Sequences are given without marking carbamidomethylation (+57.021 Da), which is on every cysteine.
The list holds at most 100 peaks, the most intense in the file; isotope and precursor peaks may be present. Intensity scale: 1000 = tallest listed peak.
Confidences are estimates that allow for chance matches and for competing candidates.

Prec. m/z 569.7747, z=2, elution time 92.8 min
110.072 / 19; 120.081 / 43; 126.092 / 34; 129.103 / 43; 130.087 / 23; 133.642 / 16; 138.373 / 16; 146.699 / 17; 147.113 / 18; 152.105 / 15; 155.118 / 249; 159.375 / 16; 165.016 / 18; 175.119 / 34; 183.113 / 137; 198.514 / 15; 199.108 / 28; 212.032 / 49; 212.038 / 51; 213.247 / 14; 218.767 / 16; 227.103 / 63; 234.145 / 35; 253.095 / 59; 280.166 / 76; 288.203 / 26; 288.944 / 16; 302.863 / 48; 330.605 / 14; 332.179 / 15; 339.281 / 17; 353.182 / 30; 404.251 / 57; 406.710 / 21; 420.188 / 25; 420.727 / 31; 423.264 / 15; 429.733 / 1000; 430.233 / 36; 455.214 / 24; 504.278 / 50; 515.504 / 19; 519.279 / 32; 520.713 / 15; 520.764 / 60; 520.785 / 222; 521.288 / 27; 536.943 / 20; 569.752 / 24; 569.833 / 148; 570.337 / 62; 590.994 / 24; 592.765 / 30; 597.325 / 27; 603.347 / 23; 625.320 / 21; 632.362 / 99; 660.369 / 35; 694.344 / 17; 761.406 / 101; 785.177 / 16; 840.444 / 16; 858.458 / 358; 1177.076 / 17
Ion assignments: y1 at 147.113, y2 at 234.145, y4 at 404.251, y5 at 519.279, y6 at 632.362, y7 at 761.406, y8 at 858.458, y8++ at 429.733, y1-H2O at 129.103, y1-NH3 at 130.087, y8-H2O at 840.444, y8-H2O++ at 420.727, b2-H3PO4 at 183.113, b3-H3PO4 at 280.166, b7-H3PO4 at 694.344, a2 at 253.095, precursor-H3PO4++ at 520.785, internal PE-CO at 199.108, internal PE at 227.103, internal PEID at 455.214, internal PEIDGL at 625.320, y8++ M+1 at 430.233, precursor-H3PO4++ M+1 at 521.288
Proposed sequence: S[Phospho]LPEIDGLSK
Confidence in the match: 99%
Modified residues: phosphorylation on S1; Molecular formula: C46H80N11O20P; Precursor mass error: +2.6 ppm; Backbone bonds with an ion: 7 of 9; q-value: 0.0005; Neutral mass: 1137.535 Da

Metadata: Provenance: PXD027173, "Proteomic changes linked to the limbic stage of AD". The biological source of the sample is Homo sapiens. Recorded for this sample: material: brain tissue, entorhinal cortex; clinical group: Alzheimer's disease (Braak stage III-IV); extract: Fe(III)-IMAC phosphopeptide enrichment. Protease: trypsin. Precursors were fragmented using HCD; instrument: Q Exactive HF.